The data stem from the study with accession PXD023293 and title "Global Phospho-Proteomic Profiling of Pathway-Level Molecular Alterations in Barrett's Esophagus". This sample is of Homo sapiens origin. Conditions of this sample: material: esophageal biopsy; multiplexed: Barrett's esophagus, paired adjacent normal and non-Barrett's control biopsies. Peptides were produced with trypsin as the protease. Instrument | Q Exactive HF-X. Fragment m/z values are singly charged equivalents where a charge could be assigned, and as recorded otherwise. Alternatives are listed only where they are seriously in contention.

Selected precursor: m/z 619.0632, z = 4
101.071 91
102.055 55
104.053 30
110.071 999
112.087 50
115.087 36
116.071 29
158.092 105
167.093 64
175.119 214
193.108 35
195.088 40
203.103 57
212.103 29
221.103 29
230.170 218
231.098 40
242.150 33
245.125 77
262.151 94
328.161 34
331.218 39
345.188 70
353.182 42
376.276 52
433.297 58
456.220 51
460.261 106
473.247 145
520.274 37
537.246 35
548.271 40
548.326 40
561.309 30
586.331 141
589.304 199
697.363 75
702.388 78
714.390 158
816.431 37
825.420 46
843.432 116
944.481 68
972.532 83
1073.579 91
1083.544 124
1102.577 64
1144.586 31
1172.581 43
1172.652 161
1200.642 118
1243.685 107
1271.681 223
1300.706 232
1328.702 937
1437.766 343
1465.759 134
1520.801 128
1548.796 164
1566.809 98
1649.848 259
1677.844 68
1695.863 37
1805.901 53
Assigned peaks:
- 175.119: y_1
- 262.151: y_2
- 537.246: y_4
- 331.218: b_1
- 460.261: b_2
- 589.304: b_3
- 702.388: b_4
- 816.431: b_5
- 972.532: b_6
- 1200.642: b_8
- 1271.681: b_9
- 1328.702: b_10
- 1465.759: b_11
- 1566.809: b_12
- 1695.863: b_13
- 158.092: y_1-NH3
- 245.125: y_2-NH3
- 345.188: y_3-CH4SO
- 473.247: y_4-CH4SO
- 586.331: y_5-CH4SO
- 714.390: y_6-CH4SO
- 843.432: y_7-CH4SO
- 944.481: y_8-CH4SO
- 1548.796: b_12-H2O
- 1677.844: b_13-H2O
- 1805.901: b_14-H2O
- 561.309: a_3
- 1172.652: a_8
- 1243.685: a_9
- 1300.706: a_10
- 1437.766: a_11
- 167.093: internal-GH-CO
- 195.088: internal-GH
- 203.103: internal-TE-CO
- 231.098: internal-TE
- 242.150: internal-QL
- 101.071: Q immonium
- 102.055: E immonium
- 104.053: M immonium
- 110.071: H immonium
- 112.087: R-NH3 immonium
- 230.170: whole tag
What it could be: {"(+229.16)-TEELNREVAGHTEQLQM(+15.99)SR": 0.99}
Chemical formula: C98[13C]4H170N31[15N]O37S; Calculated mass: 2472.2230 Da; Backbone bonds with an ion: 15 of 18; Protein match: Keratin, type I cytoskeletal 19 (KRT19, P08727); Residues: 275-293; Taxon: Homo sapiens; Stretches of unproven order: E7-V8, Q14-L15, Q16-M17